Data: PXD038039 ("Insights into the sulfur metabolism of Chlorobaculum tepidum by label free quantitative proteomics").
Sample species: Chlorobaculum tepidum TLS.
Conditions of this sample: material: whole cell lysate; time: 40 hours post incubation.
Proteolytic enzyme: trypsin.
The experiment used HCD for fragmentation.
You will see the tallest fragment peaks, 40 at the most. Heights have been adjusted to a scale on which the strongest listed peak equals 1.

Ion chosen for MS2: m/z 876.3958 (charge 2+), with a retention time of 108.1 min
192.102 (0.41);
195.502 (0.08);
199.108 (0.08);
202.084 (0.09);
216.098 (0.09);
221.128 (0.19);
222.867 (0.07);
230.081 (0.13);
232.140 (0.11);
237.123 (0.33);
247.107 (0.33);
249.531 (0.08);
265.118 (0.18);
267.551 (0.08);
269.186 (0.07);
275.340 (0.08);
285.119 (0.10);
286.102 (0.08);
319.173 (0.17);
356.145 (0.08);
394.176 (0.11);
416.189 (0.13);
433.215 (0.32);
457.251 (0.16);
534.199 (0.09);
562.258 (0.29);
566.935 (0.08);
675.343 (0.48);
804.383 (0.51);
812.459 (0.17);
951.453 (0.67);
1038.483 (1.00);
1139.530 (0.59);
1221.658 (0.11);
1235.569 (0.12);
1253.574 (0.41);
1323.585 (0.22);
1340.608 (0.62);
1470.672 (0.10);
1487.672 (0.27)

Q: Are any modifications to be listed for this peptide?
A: None to report.

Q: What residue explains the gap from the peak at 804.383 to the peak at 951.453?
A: The match is phenylalanine (F): gap 147.070, residue mass 147.068.

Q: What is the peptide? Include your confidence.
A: {"YTFSNTSFELENSGR": "99%"}

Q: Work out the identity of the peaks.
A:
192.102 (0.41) ?;
195.502 (0.08) ?;
199.108 (0.08) ?;
202.084 (0.09) int. SN;
216.098 (0.09) int. NT;
221.128 (0.19) ?;
222.867 (0.07) ?;
230.081 (0.13) ?;
232.140 (0.11) y2;
237.123 (0.33) a2;
247.107 (0.33) b2-H2O;
249.531 (0.08) ?;
265.118 (0.18) b2;
267.551 (0.08) ?;
269.186 (0.07) ?;
275.340 (0.08) ?;
285.119 (0.10) ?;
286.102 (0.08) ?;
319.173 (0.17) y3;
356.145 (0.08) ?;
394.176 (0.11) b3-H2O;
416.189 (0.13) y4-NH3;
433.215 (0.32) y4;
457.251 (0.16) ?;
534.199 (0.09) ?;
562.258 (0.29) y5;
566.935 (0.08) ?;
675.343 (0.48) y6;
804.383 (0.51) y7;
812.459 (0.17) ?;
951.453 (0.67) y8;
1038.483 (1.00) y9;
1139.530 (0.59) y10;
1221.658 (0.11) ?;
1235.569 (0.12) y11-H2O;
1253.574 (0.41) y11;
1323.585 (0.22) y12-NH3;
1340.608 (0.62) y12;
1470.672 (0.10) ?;
1487.672 (0.27) y13

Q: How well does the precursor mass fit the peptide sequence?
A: Against the calculated m/z of 876.3972, the error is -1.6 ppm.